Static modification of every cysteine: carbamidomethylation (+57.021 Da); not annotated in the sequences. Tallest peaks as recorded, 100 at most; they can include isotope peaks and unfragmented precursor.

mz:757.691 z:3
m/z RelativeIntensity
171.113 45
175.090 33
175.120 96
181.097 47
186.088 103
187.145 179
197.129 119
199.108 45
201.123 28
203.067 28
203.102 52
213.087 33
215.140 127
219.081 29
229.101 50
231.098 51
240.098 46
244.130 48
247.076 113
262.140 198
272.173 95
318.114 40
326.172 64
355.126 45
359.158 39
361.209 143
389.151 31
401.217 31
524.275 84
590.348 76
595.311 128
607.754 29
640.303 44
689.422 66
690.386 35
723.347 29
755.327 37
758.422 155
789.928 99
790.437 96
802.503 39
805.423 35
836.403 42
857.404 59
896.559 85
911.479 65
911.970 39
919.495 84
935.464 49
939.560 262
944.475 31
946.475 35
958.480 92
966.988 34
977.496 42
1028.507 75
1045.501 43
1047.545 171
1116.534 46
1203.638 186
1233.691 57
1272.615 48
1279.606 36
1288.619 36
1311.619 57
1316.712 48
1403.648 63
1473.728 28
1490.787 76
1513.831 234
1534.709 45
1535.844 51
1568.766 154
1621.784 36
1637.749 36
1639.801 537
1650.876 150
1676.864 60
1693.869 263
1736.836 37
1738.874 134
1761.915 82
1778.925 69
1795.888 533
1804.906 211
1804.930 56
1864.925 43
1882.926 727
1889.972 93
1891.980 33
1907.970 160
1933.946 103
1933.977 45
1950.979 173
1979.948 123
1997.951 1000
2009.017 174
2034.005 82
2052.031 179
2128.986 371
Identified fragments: 171.113 int VA; 203.067 int DS; 219.081 int MD-CO; 244.130 y2-H2O; 247.076 int MD; 262.140 y2; 318.114 int AMD; 359.158 int DSGV; 361.209 y3; 389.151 b4; 524.275 y4; 595.311 y5; 857.404 y7; 1311.619 y11; 1568.766 y13; 1621.784 y14-H2O; 1639.801 y14; 1738.874 y15; 1795.888 y16; 1864.925 y17-H2O; 1882.926 y17; 1979.948 y18-H2O; 1997.951 y18; 2128.986 y19
Interpretation: AAMDSGVATRPIEDFDAYVDK (high)
Mods: none; Molecular formula: C98H151N25O35S; Calculated monoisotopic mass: 2270.0525 Da; Bonds covered: 13 of 20; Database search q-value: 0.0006

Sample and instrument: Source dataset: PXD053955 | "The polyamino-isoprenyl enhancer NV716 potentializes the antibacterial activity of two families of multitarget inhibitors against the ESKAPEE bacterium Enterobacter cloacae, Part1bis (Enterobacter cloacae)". Sample origin: Enterobacter cloacae. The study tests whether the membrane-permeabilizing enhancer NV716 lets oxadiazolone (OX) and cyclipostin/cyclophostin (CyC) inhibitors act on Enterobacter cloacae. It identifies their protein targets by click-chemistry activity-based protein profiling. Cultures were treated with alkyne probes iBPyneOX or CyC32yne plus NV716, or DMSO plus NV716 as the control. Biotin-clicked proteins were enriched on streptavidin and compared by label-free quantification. Sample conditions: strain: ATCC 23355; material: cell lysate; extract: streptavidin enrichment of click-labelled proteins. Protease: trypsin. Analysis was carried out on Q Exactive Plus. Note that fragments of known charge are reported as if singly charged.